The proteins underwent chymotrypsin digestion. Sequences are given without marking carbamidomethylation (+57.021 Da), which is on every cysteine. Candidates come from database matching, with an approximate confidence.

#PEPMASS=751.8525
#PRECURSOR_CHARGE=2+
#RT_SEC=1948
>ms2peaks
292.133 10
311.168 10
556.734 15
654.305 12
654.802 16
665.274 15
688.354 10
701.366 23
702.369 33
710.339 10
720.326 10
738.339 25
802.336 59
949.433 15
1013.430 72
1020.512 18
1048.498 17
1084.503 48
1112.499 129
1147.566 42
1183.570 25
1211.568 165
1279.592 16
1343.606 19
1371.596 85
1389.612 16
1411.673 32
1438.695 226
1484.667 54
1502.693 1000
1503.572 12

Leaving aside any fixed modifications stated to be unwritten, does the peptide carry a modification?
Yes, the peptide carries oxidation on M1 and oxidation on M4.

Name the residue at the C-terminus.
Leucine or isoleucine (L/I)

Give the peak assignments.
precursor 1502.693
b10 1211.568
b9 1112.499
b11 1371.596
b8 1013.430
b6 802.336
a9 1084.503
b10-CH4SO 1147.566
a10 1183.570
b6-CH4SO 738.339
y6 701.366
a11 1343.606
b9-CH4SO 1048.498
b8-CH4SO 949.433
b5 665.274
y2 292.133

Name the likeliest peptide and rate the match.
{"M(+15.99)RVM(+15.99)DHPNVVCL": "near certain"}

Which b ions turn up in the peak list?
b5, b6, b8, b9, b10 and b11.

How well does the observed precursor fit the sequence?
The calculated m/z equals 751.8493; accordingly, the error equals +4.3 ppm.